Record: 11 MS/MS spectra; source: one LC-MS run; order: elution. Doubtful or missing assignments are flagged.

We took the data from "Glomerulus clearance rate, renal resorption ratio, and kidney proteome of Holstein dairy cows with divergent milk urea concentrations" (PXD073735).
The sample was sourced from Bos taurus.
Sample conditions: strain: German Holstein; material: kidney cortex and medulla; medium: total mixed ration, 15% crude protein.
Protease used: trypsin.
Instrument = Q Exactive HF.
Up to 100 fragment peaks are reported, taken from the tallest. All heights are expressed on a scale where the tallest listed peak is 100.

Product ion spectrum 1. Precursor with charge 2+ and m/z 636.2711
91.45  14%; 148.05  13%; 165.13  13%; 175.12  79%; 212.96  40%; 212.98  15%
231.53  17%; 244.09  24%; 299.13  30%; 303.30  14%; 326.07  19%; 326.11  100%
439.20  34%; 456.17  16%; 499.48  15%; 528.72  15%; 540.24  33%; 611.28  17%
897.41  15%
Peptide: GEGMSQAATIC[Trioxidation]R - 90%
Modified residues: trioxidation on C11
Monoisotopic mass: 1270.5282 Da
Backbone bonds with an ion: 7 of 11
Assignments: y1 (175.12), b3 (244.09), y2 (326.11), y3 (439.20), y4 (540.24), y5 (611.28), y8 (897.41)

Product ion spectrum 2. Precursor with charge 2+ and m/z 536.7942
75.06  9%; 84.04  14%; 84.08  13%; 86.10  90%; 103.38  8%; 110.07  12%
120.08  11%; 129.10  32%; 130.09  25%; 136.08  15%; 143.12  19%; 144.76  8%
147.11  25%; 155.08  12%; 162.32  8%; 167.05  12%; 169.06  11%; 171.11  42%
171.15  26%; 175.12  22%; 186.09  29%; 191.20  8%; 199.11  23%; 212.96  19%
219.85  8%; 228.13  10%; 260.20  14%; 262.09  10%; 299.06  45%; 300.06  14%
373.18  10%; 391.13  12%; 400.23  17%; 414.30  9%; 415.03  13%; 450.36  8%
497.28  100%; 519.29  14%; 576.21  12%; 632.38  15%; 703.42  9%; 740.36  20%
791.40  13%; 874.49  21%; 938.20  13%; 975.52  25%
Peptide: PTGNALMQLK - 99%
Modified residues: none
Monoisotopic mass: 1071.5747 Da
Backbone bonds with an ion: 7 of 9
Protein: Hydroxyproline dehydrogenase (PRODH2, A6QQ74)
Protein positions: 151-160
Assignments: imm. Q-NH3 (84.04), imm. K-NH3 (84.08), imm. L/I (86.10), y1-H2O (129.10), y1-NH3 (130.09), y1 (147.11), a2 (171.11), b2 (199.11), a3 (228.13), y2 (260.20), y4 (519.29), y5 (632.38), y6 (703.42), y8 (874.49), y9 (975.52)

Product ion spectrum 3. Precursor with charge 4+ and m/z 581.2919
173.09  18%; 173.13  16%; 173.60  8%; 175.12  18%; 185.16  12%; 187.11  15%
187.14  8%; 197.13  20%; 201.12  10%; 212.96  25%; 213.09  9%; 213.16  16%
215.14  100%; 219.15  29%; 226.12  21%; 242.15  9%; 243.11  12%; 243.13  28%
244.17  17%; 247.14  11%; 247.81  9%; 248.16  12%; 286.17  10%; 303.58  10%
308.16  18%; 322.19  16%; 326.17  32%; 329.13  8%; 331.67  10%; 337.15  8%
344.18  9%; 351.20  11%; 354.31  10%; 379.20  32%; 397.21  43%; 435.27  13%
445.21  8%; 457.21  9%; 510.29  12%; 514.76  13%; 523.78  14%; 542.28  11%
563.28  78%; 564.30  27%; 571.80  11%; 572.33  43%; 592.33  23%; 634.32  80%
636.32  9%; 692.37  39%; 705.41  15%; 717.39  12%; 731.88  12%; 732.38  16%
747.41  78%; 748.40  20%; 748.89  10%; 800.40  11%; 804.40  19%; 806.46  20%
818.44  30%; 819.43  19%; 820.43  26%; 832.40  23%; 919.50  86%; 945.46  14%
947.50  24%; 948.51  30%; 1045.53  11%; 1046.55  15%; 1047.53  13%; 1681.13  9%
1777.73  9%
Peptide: IRENM[Oxidation]TALQSDPQQQELFR at M+2 - 90%
Modified residues: oxidation on M5
Monoisotopic mass: 2319.1277 Da
Backbone bonds with an ion: 7 of 18
Protein: Very long-chain specific acyl-CoA dehydrogenase, mitochondrial (ACADVL, P48818)
Protein positions: 614-632
Assignments: y1 (175.12), y2 (322.19), y3 (435.27), y8-NH3++ (514.76), y5 (692.37), a7 (804.40), y6 (820.43), b7 (832.40), y8 (1045.53)

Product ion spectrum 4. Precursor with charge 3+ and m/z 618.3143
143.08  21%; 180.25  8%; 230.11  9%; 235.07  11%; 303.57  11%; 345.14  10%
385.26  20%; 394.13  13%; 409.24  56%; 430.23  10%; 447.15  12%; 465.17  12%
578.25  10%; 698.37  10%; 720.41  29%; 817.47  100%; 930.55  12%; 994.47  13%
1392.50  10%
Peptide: no confident match

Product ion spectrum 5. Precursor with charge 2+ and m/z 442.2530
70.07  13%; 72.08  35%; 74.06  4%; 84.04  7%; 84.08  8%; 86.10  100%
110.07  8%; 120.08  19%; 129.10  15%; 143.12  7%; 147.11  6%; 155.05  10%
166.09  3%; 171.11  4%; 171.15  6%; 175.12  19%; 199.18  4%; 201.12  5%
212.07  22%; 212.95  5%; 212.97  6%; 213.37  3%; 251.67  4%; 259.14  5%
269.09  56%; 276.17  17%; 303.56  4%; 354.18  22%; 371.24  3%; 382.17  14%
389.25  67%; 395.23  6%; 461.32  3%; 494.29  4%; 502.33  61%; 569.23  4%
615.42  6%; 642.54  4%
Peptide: GN[Ammonia-loss]GGLILTR - 70%
Assignments: imm. T (74.06), imm. L/I (86.10), int(GL-CO) (143.12), b2 (155.05), int(GL) (171.11), y1 (175.12), b3 (212.07), y4++ (251.67), y2-NH3 (259.14), b4 (269.09), y2 (276.17), a5 (354.18), y3-H2O (371.24), b5 (382.17), y3 (389.25), y4 (502.33), y5 (615.42)

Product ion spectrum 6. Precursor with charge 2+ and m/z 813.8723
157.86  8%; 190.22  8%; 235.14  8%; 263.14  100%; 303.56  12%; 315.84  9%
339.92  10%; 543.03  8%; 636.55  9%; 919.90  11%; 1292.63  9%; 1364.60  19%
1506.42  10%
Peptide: VYGTVFHM[Oxidation]NQGNPF - 55%
Assignments: a2 (235.14), b2 (263.14), b12 (1364.60)

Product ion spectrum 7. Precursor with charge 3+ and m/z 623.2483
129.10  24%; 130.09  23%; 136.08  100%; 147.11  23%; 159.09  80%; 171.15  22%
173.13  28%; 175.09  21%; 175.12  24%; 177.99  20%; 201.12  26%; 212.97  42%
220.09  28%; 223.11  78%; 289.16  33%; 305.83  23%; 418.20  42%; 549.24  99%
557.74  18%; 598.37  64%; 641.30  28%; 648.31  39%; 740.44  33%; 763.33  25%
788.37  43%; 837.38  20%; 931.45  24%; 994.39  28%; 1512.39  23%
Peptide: SYWDSAYDDDVMENR at M+2 - 90%
Modified residues: none
Monoisotopic mass: 1864.7210 Da
Backbone bonds with an ion: 6 of 14
Protein: Sorting nexin-17 (SNX17, Q5EA77)
Protein positions: 204-218
Assignments: imm. Y (136.08), imm. W (159.09), y1 (175.12), a2 (223.11), y2 (289.16), y3 (418.20), y4 (549.24), y5 (648.31), y6 (763.33)

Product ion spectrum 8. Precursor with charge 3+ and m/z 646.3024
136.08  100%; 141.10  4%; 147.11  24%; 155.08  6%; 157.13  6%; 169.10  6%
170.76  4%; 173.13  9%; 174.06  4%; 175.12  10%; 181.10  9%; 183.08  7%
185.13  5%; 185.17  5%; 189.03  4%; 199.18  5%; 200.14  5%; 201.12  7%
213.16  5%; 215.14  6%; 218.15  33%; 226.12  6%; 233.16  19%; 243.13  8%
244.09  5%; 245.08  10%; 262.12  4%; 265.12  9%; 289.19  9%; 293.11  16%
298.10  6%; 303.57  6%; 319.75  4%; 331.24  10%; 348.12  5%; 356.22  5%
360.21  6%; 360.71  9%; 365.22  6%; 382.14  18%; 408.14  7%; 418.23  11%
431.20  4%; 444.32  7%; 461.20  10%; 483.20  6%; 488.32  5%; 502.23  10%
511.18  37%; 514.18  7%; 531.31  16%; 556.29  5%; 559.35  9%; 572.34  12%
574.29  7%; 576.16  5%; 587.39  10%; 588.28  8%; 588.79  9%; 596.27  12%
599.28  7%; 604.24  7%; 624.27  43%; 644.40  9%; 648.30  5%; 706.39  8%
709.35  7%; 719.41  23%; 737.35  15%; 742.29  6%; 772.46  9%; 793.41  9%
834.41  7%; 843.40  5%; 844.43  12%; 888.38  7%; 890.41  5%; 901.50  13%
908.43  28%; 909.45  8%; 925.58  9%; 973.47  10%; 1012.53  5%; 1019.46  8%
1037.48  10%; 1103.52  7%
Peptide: YW[Dioxidation]ELIYEDSM[Oxidation]DLIAK - 90%
Modified residues: dioxidation on W2 and oxidation on M10
Monoisotopic mass: 1935.8812 Da
Backbone bonds with an ion: 13 of 14
Assignments: imm. Y (136.08), y1 (147.11), int(IA-CO) (157.13), int(IA) (185.13), y2-H2O (200.14), y2-NH3 (201.12), y2 (218.15), int(EL) (243.13), int(ED) (245.08), int(YE-CO) (265.12), int(YE) (293.11), y3 (331.24), int(W[Dioxidation]E) (348.12), int(ELI) (356.22), b2 (382.14), int(YED) (408.14), y4 (444.32), int(W[Dioxidation]EL) (461.20), a3 (483.20), b3 (511.18), y5 (559.35), int(W[Dioxidation]ELI) (574.29), a4 (596.27), b4 (624.27), y6 (706.39), a5 (709.35), b5 (737.35), y7 (793.41), y8 (908.43), y9-H2O (1019.46), y9 (1037.48)

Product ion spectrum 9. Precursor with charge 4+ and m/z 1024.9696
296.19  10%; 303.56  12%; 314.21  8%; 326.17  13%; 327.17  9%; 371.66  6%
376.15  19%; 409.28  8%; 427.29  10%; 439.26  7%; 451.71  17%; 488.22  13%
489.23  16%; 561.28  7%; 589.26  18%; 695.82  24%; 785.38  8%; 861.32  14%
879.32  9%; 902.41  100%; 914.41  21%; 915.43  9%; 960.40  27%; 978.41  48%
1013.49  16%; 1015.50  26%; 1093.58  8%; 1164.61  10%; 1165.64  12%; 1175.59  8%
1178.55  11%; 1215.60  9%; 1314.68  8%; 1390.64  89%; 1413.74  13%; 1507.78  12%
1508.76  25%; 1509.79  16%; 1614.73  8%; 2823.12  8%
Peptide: SESGEEM[Oxidation]LVPFQDTPVEVEQNTELPDYLPEDESPTK at M+2 - 55%
Assignments: int(PVE) (326.17), int(PDY) (376.15), y8++ (451.71), int(PFQD) (488.22), int(LPDY) (489.23), y5 (561.28), int(PFQDT) (589.26), y12++ (695.82), y8 (902.41), b9-CH4SO (914.41), y16-H2O++ (915.43), b9-H2O (960.40), b9 (978.41), y9 (1015.50), y10 (1178.55), y12 (1390.64)

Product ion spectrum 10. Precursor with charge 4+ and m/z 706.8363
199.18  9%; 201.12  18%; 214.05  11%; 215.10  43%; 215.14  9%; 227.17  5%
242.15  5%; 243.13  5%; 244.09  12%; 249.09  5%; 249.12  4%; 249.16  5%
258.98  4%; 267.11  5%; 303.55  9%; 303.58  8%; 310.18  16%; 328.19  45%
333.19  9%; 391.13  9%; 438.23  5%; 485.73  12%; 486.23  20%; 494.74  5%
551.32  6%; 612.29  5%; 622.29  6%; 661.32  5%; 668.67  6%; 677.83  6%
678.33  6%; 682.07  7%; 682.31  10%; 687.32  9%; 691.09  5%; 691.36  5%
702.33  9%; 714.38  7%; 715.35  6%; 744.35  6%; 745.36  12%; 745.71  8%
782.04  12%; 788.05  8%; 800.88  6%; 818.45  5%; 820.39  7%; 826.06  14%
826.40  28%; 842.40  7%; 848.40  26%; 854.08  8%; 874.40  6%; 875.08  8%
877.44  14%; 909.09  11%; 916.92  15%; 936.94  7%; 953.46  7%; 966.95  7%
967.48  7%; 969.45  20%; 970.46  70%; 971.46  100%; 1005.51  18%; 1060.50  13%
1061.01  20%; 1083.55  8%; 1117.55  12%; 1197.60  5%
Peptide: VTM[Oxidation]DQLSTVHHEMGHVQYYLQYK at M+1 - 99%
Modified residues: oxidation on M3
Monoisotopic mass: 2822.3156 Da
Backbone bonds with an ion: 13 of 22
Protein: Angiotensin-converting enzyme (ACE, P12820)
Protein positions: 380-402
Assignments: b2 (201.12), y2 (310.18), int(M[Oxidation]DQ) (391.13), y3 (438.23), y7-NH3++ (494.74), y4 (551.32), y16+++ (678.33), p-NH3++++ (702.33), y5 (714.38), y11++ (715.35), y20+++ (826.06), y20+++ iso1 (826.40), y13++ (848.40), b8-H2O (874.40), y21+++ (875.08), y6 (877.44), y14++ (916.92), y7 (1005.51), y17++ (1060.50), y17++ iso1 (1061.01)

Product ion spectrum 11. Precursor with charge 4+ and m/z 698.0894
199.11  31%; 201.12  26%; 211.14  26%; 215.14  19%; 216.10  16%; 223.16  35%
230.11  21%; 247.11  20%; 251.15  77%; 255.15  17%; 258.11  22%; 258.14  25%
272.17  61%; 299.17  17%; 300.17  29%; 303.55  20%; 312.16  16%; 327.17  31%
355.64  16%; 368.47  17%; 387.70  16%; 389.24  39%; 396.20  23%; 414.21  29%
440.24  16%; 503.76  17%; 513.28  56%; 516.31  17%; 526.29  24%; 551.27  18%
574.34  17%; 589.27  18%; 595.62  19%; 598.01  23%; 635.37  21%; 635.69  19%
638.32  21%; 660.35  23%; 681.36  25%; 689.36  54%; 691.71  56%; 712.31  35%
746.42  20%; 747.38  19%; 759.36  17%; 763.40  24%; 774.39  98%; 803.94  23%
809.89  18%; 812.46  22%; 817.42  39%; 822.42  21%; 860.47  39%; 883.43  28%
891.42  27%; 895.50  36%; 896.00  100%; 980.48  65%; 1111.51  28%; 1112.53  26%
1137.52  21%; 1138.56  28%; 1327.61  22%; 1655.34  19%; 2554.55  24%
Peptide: HLYVFGGM[Oxidation]TPTGALNTMYQYHIEK at M+2 - 90%; alternatively HLYVFGGMTPTGALNTM[Oxidation]YQYHIEK at M+2 - 10%
Modified residues: oxidation on M8
Monoisotopic mass: 2786.3196 Da
Backbone bonds with an ion: 12 of 23
Protein: Rab9 effector protein with kelch motifs (RABEPK, Q5EA50)
Protein positions: 254-277
Assignments, assuming the first: a2 (223.16), int(TGA) (230.11), b2 (251.15), y2-H2O (258.14), int(ALN) (299.17), int(PTGA) (327.17), b7++ (387.70), y3 (389.24), b3-H2O (396.20), b3 (414.21), b4 (513.28), y4 (526.29), b10-H2O++ (551.27), b5 (660.35), y5 (689.36), b7 (774.39), y6 (817.42), y15++ (883.43), y7 (980.48), y8 (1111.51)